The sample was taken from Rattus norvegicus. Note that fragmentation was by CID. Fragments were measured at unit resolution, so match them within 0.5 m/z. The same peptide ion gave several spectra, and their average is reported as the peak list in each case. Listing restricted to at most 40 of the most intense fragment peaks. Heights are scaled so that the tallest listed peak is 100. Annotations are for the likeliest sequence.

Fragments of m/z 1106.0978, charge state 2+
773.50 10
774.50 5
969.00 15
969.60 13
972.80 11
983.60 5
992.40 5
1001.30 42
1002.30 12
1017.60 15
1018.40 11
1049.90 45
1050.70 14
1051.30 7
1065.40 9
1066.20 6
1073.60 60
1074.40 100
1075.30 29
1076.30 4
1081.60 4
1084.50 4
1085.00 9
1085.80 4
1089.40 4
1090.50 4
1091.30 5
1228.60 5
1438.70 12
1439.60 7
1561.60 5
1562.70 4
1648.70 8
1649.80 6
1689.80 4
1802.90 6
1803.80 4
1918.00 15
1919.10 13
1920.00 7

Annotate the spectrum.
y9 1081.60 | y10 +F 1228.60 | y12 +PI 1438.70 | y14 +PL 1648.70 | y18^2 1001.30 | y19^2 +P 1049.90 | b8 773.50 | b10 +PI 983.60 | b15 1561.60 | b16 +Q 1689.80 | b17 +I 1802.90 | b18 +D 1918.00 | b8 iso1 774.50 | y12 iso1 1439.60 | b15 iso1 1562.70 | y14 iso1 1649.80 | b17 iso1 1803.80 | b18 iso1 1919.10

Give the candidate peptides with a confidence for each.
LPPGPTPLPIFGNFLQIDM[Oxidation]K (very strong, 99%)

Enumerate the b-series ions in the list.
b8, b10, b15, b16, b17 and b18.

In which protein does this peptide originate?
Cytochrome P450 2C12, female-specific (Cyp2c12, P11510), residues 29 to 48.